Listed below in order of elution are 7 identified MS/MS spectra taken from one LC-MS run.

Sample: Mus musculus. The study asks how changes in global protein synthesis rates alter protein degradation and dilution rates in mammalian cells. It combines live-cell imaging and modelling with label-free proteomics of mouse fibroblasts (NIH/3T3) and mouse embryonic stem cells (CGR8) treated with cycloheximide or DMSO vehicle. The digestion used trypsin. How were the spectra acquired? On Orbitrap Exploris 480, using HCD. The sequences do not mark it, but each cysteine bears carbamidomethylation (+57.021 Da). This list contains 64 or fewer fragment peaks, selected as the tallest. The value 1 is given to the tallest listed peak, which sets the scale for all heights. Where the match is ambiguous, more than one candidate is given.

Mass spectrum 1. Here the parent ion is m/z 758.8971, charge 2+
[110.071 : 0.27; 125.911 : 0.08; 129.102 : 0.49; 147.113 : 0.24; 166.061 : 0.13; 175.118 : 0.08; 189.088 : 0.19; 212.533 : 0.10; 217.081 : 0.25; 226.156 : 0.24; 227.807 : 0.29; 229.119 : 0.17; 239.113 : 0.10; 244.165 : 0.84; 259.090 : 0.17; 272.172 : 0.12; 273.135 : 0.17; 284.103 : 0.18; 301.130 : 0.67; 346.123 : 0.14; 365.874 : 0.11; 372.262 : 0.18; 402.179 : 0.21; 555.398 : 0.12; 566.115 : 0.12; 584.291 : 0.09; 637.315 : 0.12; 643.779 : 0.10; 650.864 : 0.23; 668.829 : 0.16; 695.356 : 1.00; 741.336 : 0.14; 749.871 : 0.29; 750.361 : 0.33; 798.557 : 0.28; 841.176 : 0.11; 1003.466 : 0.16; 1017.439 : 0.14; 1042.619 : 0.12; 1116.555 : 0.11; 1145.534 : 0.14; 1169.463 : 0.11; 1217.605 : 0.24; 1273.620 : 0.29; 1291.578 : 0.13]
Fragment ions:
129.102: y(1)-H2O
147.113: y(1)
189.088: a(2)
217.081: b(2)
226.156: y(2)-H2O
244.165: y(2)
346.123: b(3)
372.262: y(3)
637.315: b(11)++
650.864: y(11)++
798.557: y(7)
1017.439: b(9)
1042.619: y(9)
1145.534: b(10)
1273.620: b(11)
Best match: SEEEEDGKLKKPK
Confidence: confident
Intensity explained: 39%
Bond coverage: 8 of 12

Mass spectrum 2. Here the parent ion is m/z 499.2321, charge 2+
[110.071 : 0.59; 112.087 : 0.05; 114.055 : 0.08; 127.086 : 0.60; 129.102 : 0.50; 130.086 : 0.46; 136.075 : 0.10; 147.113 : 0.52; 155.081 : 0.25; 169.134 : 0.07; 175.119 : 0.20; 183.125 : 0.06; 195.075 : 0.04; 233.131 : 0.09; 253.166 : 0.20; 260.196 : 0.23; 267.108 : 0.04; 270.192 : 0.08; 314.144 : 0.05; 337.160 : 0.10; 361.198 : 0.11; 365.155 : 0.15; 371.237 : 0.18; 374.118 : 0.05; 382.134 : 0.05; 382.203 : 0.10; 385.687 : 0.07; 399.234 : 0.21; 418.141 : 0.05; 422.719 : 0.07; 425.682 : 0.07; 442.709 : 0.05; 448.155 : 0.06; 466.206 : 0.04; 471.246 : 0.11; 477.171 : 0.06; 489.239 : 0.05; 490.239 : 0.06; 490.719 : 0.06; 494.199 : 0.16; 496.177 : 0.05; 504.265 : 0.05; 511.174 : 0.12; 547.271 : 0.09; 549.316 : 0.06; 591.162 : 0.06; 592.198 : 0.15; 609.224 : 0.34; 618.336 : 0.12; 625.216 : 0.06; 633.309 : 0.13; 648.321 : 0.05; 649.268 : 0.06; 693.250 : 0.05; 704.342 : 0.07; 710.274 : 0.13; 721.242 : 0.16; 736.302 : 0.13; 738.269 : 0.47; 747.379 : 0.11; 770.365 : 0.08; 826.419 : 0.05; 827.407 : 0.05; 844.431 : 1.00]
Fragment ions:
110.071: immonium H
114.055: b(1)
129.102: y(1)-H2O
130.086: y(1)-NH3
147.113: y(1)
260.196: y(2)
267.108: internal-HE
337.160: a(3)
365.155: b(3)
374.118: internal-EDE
382.134: internal-HED
385.687: y(6)++
442.709: y(7)++
466.206: a(4)
477.171: b(4)-NH3
490.719: precursor-NH3++
494.199: b(4)
496.177: internal-NHED
504.265: y(4)
511.174: internal-HEDE
592.198: b(5)-NH3
609.224: b(5)
633.309: y(5)
710.274: a(6)
721.242: b(6)-NH3
738.269: b(6)
770.365: y(6)
Best match: (ac)-ANHEDEIK
Confidence: confident
Intensity explained: 50%
Bond coverage: 7 of 7

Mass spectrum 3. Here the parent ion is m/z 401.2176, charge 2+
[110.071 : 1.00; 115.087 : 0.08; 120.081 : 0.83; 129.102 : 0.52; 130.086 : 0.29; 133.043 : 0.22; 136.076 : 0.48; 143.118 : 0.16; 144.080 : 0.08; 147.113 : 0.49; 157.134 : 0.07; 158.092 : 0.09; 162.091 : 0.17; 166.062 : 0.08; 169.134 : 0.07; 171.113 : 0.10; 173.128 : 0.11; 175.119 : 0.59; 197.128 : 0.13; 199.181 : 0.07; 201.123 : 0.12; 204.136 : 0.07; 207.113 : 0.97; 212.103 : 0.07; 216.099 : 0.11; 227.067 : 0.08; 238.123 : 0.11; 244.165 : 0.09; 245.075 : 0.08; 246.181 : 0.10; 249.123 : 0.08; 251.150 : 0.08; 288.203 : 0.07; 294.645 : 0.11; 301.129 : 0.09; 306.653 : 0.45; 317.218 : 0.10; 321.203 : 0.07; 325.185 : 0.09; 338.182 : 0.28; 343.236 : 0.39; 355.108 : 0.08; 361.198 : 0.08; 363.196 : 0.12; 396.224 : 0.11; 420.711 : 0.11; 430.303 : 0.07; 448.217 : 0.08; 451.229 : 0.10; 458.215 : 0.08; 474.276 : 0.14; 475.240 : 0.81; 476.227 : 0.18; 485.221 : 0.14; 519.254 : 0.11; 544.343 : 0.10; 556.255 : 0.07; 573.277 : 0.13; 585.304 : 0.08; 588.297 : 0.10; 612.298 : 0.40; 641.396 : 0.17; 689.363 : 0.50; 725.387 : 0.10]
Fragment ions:
129.102: y(1)-H2O
130.086: y(1)-NH3
133.043: a(1)
147.113: y(1)
246.181: y(2)
317.218: y(3)
321.203: y(6)++
355.108: b(3)-NH3
430.303: y(4)
485.221: b(4)
544.343: y(5)
556.255: b(5)
641.396: y(6)
Best match: CPNLAVK
Confidence: fairly confident
Intensity explained: 18%
Bond coverage: 6 of 6

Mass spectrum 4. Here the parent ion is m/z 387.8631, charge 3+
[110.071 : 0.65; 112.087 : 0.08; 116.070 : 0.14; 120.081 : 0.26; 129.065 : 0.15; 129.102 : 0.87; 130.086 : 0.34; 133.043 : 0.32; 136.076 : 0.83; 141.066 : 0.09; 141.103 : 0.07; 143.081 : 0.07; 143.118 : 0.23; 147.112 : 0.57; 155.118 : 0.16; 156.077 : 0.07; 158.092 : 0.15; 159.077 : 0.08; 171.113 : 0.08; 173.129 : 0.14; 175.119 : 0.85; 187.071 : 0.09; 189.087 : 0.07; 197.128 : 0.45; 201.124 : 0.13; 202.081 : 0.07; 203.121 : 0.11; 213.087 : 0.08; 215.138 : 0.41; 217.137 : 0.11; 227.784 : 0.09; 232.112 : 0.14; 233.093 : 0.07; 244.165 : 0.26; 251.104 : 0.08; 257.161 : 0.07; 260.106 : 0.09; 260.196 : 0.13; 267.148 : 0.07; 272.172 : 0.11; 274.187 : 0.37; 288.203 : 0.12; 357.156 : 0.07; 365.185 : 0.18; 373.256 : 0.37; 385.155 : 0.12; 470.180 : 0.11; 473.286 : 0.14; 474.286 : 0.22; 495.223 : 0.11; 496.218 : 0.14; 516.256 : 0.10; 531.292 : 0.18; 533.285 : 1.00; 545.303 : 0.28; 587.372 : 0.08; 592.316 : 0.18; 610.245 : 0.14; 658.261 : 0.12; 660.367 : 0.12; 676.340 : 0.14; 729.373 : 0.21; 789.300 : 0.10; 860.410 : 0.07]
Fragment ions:
110.071: immonium H
129.102: y(1)-H2O
130.086: y(1)-NH3
147.112: y(1)
173.129: a(2)
201.124: b(2)
260.196: y(2)
365.185: y(6)++
592.316: y(5)
729.373: y(6)
860.410: y(7)
Best match: LSTMHSNMLK
Confidence: confident
Intensity explained: 26%
Bond coverage: 6 of 9

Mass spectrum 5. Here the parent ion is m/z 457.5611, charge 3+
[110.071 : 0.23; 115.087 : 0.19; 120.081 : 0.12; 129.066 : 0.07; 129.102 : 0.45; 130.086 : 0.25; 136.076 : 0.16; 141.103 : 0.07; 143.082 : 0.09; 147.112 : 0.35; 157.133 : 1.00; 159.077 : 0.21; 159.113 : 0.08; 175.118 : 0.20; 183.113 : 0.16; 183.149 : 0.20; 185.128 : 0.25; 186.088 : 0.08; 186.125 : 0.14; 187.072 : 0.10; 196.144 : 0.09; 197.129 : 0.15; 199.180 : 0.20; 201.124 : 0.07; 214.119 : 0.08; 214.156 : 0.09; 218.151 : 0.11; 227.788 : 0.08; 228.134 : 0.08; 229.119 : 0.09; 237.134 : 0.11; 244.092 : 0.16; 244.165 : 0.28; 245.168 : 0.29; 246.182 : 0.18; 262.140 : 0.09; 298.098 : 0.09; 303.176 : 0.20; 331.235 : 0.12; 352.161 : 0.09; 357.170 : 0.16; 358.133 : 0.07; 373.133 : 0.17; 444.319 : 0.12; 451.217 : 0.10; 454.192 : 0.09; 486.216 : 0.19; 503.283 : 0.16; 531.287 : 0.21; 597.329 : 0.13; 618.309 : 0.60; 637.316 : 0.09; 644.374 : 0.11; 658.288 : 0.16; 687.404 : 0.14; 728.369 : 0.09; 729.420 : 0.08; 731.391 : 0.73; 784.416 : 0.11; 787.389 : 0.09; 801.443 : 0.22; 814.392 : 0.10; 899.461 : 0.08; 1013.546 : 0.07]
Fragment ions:
110.071: immonium H
129.102: y(1)-H2O
130.086: y(1)-NH3
147.112: y(1)
214.156: a(2)
262.140: y(2)
451.217: y(8)++
658.288: y(5)
814.392: y(7)
Best match: QLLDSGVCHVDK
Confidence: fairly confident
Intensity explained: 16%
Bond coverage: 5 of 11
Probably co-isolated: LNNELLAK, charge 2, m/z 457.77; its peaks: y(2) 218.151, b(2) 228.134, y(3) 331.235, y(4) 444.319, y(6) 687.404, y(7) 801.443

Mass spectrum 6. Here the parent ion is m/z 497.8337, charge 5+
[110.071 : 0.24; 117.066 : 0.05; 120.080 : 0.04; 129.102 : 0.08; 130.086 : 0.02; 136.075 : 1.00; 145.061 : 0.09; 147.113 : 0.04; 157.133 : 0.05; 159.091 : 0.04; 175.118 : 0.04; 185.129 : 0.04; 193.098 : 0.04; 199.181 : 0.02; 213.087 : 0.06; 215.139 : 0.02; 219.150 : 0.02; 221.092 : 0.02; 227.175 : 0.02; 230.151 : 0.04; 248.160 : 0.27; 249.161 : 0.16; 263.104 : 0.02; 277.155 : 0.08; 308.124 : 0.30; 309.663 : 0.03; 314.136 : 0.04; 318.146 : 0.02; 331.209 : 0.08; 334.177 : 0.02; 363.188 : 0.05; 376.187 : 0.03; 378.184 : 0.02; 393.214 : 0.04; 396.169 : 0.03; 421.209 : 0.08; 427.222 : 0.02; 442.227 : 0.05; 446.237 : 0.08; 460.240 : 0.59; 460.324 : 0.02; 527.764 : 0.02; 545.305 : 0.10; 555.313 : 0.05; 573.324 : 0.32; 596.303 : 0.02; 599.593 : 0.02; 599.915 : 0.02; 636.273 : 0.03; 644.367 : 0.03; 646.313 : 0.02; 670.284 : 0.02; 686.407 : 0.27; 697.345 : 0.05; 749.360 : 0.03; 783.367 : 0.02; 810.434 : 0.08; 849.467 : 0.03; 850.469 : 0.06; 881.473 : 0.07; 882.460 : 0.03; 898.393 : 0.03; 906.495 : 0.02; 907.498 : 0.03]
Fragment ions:
110.071: immonium H
120.080: immonium F
159.091: immonium W
175.118: y(1)
331.209: y(3)
396.169: b(3)-NH3
446.237: y(4)
527.764: y(10)++
545.305: y(5)
596.303: y(11)++
644.367: y(6)
646.313: b(5)-NH3
Best match: QFHLHWGSADDHGSEHVVDGVR
Confidence: fairly confident
Intensity explained: 14%
Bond coverage: 7 of 21
Probably co-isolated: SGYLLPDTK, charge 2, m/z 497.26; its peaks: b(2) 145.061, y(1) 147.113, y(2) 248.160, b(3) 308.124, y(3) 363.188, b(4) 421.209, y(4) 460.240, y(5) 573.324, y(6) 686.407, y(7) 849.467, y(8) 906.495

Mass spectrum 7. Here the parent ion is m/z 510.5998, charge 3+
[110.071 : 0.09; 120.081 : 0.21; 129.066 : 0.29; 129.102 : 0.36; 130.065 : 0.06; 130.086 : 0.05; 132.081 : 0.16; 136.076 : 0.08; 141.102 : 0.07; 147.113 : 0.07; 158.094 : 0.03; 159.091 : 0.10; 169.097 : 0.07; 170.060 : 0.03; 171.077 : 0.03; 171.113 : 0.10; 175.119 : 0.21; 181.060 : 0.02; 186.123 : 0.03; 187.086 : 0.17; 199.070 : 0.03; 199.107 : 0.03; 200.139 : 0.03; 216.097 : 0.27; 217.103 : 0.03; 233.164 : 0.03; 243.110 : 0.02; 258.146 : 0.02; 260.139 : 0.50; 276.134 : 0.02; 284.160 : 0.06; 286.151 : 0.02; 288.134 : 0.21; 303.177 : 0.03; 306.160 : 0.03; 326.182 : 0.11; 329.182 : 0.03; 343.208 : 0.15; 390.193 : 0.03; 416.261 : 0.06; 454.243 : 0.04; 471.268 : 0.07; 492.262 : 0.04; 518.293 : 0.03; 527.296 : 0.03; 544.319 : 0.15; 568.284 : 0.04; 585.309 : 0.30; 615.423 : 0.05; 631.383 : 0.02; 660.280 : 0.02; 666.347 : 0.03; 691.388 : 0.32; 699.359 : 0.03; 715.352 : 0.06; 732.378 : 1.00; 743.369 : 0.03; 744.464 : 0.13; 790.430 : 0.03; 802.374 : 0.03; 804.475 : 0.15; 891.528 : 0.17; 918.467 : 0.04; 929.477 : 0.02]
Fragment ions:
129.102: y(1)-H2O
130.086: y(1)-NH3
147.113: y(1)
171.113: a(2)
187.086: y(3)-NH3++
199.107: b(2)
258.146: y(2)-H2O
390.193: y(3)
518.293: y(4)
631.383: y(5)
666.347: y(11)++
744.464: y(6)
Best match: TPPTMEEILKNEK
Confidence: fairly confident
Intensity explained: 16%
Bond coverage: 6 of 12
Probably co-isolated: TNIFQIQR, charge 2, m/z 510.28; its peaks: y(1) 175.119, b(2) 216.097, y(2) 303.177, b(3) 329.182, y(3) 416.261, y(4) 544.319, y(5) 691.388, y(6) 804.475